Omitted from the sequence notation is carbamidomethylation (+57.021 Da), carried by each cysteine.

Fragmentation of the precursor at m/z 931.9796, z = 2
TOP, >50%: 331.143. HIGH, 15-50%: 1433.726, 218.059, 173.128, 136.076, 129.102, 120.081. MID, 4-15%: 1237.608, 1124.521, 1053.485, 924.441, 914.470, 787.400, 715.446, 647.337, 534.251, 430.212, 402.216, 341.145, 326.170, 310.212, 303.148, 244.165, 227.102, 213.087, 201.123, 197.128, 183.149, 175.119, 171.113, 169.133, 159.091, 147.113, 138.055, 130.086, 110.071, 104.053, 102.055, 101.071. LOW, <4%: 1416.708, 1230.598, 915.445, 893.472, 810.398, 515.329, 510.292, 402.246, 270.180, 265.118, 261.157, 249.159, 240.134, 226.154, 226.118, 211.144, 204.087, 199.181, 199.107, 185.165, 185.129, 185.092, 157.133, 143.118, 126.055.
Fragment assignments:
imm(Q)	101.071
imm(E)	102.055
y1-H2O	129.102
y1-NH3	130.086
imm(Y)	136.076
int. GL-CO	143.118
y1	147.113
int. LA-CO	157.133
int. VP-CO	169.133
int. GL	171.113
int. LS-CO	173.128
int. LA	185.129
int. VP	197.128
int. LS	201.123
b2	218.059
int. GLV	270.180
a3	303.148
int. LVP	310.212
b3	331.143
a4	402.216
b4	430.212
int. PVLAE	510.292
y5	534.251
y6	647.337
y7	810.398
y8	924.441
y9	1053.485
y10	1124.521
y11	1237.608
b13	1416.708
y13	1433.726
Peptide call: CGLVPVLAENYLSQDGK
Chance of being right: 90%
Modified residues: only the fixed ones | Elemental formula: C81H131N21O27S | Precursor error: +10.9 ppm | Cleavages seen: 12 of 16 | Order not fixed by the main ion series: C1-G2, P5-V6, Q14-G16

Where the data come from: Proteins were proteolysed with trypsin. Source instrument: Q Exactive HF-X.